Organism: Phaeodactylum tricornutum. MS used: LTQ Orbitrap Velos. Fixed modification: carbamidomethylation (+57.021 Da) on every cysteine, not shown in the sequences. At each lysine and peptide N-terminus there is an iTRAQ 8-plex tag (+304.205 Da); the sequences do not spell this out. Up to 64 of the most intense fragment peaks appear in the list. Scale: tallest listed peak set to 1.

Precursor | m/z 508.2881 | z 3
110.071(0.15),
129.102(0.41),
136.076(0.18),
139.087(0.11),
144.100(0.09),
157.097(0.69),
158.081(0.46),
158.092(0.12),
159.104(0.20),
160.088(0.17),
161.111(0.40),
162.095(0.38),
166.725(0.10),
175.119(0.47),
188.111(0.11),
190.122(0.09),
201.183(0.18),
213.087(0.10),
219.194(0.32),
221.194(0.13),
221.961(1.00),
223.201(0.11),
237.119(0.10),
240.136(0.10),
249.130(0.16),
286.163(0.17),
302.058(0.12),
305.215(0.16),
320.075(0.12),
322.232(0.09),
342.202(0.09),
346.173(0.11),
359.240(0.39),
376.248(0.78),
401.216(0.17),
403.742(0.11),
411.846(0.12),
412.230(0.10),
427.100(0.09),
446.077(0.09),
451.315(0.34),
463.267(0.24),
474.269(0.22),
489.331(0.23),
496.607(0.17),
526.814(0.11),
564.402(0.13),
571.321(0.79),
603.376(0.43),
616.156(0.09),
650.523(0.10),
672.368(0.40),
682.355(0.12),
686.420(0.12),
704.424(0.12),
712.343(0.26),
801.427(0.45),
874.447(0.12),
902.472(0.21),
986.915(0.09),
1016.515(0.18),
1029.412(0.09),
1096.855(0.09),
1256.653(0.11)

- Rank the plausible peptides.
  1. AINTFTPDIAR (prob. 99%)

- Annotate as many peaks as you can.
  y1-NH3 = 158.09 | y1 = 175.12 | y5++ = 286.16 | whole tag = 305.22 | internal FTP = 346.17 | y3 = 359.24 | b1 = 376.25 | y7-H2O++ = 401.22 | y4 = 474.27 | b2 = 489.33 | y5 = 571.32 | b3 = 603.38 | y6 = 672.37 | b4-H2O = 686.42 | b4 = 704.42 | y7-H2O = 801.43 | y8-H2O = 902.47 | y9-H2O = 1016.52